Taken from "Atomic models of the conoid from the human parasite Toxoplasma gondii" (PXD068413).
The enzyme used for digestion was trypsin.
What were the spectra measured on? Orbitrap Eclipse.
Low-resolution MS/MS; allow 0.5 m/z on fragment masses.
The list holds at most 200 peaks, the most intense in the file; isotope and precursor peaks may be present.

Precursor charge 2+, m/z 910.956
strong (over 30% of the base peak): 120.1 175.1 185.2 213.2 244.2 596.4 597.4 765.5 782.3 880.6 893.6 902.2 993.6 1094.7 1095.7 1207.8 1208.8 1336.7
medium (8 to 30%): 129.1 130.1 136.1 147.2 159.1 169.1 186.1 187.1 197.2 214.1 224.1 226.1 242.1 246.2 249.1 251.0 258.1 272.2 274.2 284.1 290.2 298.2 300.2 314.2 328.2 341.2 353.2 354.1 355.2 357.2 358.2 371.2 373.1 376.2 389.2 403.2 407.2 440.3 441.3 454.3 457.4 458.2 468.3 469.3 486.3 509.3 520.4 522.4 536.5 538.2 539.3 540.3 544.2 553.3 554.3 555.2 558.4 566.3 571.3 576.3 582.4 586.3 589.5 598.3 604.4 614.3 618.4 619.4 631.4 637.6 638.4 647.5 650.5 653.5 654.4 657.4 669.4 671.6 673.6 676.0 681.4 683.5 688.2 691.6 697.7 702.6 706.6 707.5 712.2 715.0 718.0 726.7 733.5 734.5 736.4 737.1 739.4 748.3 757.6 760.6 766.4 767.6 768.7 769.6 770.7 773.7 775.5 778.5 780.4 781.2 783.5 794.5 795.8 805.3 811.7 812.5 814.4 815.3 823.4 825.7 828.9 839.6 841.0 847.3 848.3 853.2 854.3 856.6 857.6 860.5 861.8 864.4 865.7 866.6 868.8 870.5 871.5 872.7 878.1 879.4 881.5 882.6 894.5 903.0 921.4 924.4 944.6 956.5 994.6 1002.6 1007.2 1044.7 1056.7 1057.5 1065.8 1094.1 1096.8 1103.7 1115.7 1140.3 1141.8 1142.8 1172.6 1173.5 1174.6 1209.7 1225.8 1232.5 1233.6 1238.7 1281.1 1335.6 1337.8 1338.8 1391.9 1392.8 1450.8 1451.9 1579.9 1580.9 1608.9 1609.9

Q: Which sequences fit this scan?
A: {"QLENEITLDQAYLDR": "almost certain"}

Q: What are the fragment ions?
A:
902.2	precursor-H2O(2+)
1094.7	y9
597.4	b5-NH3
1207.8	y10
880.6	y7
175.1	y1
596.4	b5-H2O
765.5	y6
1208.8	y10+i
1336.7	y11
993.6	y8
136.1	Imm-Y
242.1	b2
994.6	y8+i
1450.8	y12
881.5	y7+i
1337.8	y11+i
1451.9	y12+i
637.6	y5
766.4	y6+i
468.3	b4-NH3
598.3	b5-NH3+i
354.1	b3-NH3
1579.9	y13
566.3	y4
403.2	y3
353.2	b3-H2O
1580.9	y13+i
371.2	b3
457.4	a4
586.3	a5
290.2	y2
614.3	b5
1056.7	b9

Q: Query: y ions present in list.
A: y1, y2, y3, y4, y5, y6, y7, y8, y9, y10, y11, y12 and y13.